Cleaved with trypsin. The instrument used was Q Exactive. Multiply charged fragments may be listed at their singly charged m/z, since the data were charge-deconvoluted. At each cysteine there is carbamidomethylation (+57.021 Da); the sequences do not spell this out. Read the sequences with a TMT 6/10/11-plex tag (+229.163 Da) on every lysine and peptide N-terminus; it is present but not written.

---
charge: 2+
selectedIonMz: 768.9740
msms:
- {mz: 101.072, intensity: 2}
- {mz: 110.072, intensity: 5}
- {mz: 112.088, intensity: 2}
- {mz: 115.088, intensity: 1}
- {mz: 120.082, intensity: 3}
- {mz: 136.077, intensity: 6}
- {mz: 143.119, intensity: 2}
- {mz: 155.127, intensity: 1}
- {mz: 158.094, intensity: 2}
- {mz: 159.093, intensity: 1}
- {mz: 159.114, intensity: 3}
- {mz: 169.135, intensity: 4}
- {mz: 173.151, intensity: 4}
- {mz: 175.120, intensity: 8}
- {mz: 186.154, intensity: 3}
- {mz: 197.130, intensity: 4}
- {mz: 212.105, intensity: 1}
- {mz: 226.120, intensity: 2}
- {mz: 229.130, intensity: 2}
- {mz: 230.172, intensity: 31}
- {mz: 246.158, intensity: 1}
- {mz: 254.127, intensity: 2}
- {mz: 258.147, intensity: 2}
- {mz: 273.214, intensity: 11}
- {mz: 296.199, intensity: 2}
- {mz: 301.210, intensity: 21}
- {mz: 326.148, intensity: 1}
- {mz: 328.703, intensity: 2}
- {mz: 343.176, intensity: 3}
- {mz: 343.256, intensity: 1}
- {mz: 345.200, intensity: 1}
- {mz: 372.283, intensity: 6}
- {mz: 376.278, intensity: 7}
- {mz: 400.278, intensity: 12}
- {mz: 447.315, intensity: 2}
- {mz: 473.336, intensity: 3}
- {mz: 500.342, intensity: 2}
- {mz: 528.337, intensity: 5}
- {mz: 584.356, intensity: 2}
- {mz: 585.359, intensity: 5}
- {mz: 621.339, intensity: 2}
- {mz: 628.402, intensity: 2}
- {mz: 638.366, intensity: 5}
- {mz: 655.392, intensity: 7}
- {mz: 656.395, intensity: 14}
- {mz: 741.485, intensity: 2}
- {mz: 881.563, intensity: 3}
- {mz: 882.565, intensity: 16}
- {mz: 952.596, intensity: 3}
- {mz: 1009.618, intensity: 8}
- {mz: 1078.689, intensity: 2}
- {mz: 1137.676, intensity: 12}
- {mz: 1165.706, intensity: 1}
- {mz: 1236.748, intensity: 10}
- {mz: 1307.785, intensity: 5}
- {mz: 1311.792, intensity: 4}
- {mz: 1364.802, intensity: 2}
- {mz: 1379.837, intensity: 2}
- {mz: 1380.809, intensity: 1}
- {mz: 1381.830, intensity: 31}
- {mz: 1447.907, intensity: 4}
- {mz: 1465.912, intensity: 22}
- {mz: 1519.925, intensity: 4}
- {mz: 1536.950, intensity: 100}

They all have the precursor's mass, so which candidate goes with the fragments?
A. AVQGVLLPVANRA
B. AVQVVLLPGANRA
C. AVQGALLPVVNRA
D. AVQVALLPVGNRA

C: AVQGALLPVVNRA. Matching b and y ions: 10 for A, 8 for B, 15 for C and 8 for D.

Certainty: very high, 99%
Peaks accounted for:
ion	m/z
imm Q	101.072
imm R-NH3	112.088
y2-NH3	229.130
whole tag	230.172
y2	246.158
a1	273.214
PVV internal	296.199
b1	301.210
y3-NH3	343.176
a2	372.283
b2	400.278
a3	500.342
b3	528.337
b4	585.359
a5	628.402
y6-NH3	638.366
y6	655.392
b5	656.395
y8	881.563
b7	882.565
y9	952.596
y10	1009.618
b9	1078.689
y11	1137.676
y12	1236.748
b12	1447.907
parent	1536.950